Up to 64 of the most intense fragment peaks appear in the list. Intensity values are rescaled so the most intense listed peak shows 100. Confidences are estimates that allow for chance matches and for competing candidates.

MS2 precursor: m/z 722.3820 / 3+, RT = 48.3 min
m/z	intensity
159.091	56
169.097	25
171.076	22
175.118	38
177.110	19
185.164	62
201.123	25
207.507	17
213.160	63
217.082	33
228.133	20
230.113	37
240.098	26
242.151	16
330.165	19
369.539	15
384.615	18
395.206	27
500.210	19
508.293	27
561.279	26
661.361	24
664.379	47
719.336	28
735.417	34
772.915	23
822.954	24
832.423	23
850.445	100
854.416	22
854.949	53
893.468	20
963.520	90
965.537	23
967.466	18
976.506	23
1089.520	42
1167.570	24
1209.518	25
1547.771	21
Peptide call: LM[Oxidation]TQAGTIEQILDAGVLGYR
Match probability: 0.99
Next best: -
Mods: oxidation on M2
Theoretical neutral mass: 2164.1198 Da
Precursor mass error: +2.0 ppm
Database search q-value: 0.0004
Order taken from the database: L1-A5, G6-T7, E9-Q10, G15-V16, G18-Y19
Identified fragments: y1 = 175.118; y3 = 395.206; y4 = 508.293; y6 = 664.379; y7 = 735.417; y8 = 850.445; y9 = 963.520; b5 = 561.279; b7 = 719.336; b8 = 832.423; b10 = 1089.520; y17-H2O^2+ = 893.468; AGV internal = 228.133; AGT internal = 230.113

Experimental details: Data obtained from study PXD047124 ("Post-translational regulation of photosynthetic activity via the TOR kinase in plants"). Species: Nicotiana benthamiana. Agroinfiltrated leaves; biotin-labelled proteins enriched on streptavidin beads, or GFP-fusions immunoprecipitated with anti-GFP nanobody beads; on-bead or S-trap trypsin digestion; C18 nanoLC, Q Exactive Plus positive mode, top-10 DDA. Conditions of this sample: material: leaf; treatment: biotin labelling; time: 30 min; extract: streptavidin enrichment of biotinylated proteins. Digestion of the proteins employed trypsin. Fragmentation was carried out by HCD.